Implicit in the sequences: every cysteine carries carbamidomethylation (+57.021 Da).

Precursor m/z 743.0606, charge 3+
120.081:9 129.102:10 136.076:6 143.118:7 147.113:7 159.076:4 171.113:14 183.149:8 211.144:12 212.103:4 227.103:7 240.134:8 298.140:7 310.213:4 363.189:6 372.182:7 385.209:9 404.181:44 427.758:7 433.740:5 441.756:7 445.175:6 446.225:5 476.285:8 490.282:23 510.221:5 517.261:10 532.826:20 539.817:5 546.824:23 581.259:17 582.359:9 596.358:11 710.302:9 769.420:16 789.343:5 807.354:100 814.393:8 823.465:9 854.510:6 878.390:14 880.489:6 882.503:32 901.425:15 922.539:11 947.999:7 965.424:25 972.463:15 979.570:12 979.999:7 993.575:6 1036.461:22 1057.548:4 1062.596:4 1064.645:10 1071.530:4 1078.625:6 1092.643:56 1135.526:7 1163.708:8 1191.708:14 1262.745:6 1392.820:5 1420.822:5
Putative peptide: LGVDLDRLPLVASAPEAM[Oxidation]SEK
Posterior probability: 99%
Calculated mass: 2226.1566 Da
Error: +1.5 ppm
Matched intensity: 81%
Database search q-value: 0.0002
Neutral mass: 2226.160 Da
Residues whose order the peaks leave open: V3-D4, L5-R7, S19-E20
Peak assignments: 129.102 -> y1-H2O+ | 143.118 -> a2+ | 147.113 -> y1+ | 159.076 -> AS internal | 171.113 -> b2+ | 183.149 -> LP-CO internal | 211.144 -> LP internal | 227.103 -> PE internal | 298.140 -> APE internal | 310.213 -> PLV internal | 363.189 -> y3+ | 372.182 -> y7-CH4SO++ | 385.209 -> b4+ | 404.181 -> y7++ | 441.756 -> b8++ | 445.175 -> PEAM[Oxidation] internal | 446.225 -> y4-CH4SO+ | 490.282 -> b9++ | 510.221 -> y4+ | 517.261 -> y5-CH4SO+ | 546.824 -> b10++ | 581.259 -> y5+ | 596.358 -> b11++ | 710.302 -> y6+ | 769.420 -> b7+ | 789.343 -> y7-H2O+ | 807.354 -> y7+ | 814.393 -> y8-CH4SO+ | 854.510 -> a8+ | 878.390 -> y8+ | 882.503 -> b8+ | 901.425 -> y9-CH4SO+ | 965.424 -> y9+ | 972.463 -> y10-CH4SO+ | 1036.461 -> y10+ | 1057.548 -> y20++ | 1064.645 -> a10+ | 1071.530 -> y11-CH4SO+ | 1092.643 -> b10+ | 1135.526 -> y11+ | 1163.708 -> a11+ | 1191.708 -> b11+ | 1262.745 -> b12+ | 1392.820 -> a14+ | 1420.822 -> b14+

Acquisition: The digesting enzyme was trypsin. Instrument: Orbitrap Exploris 480, HCD.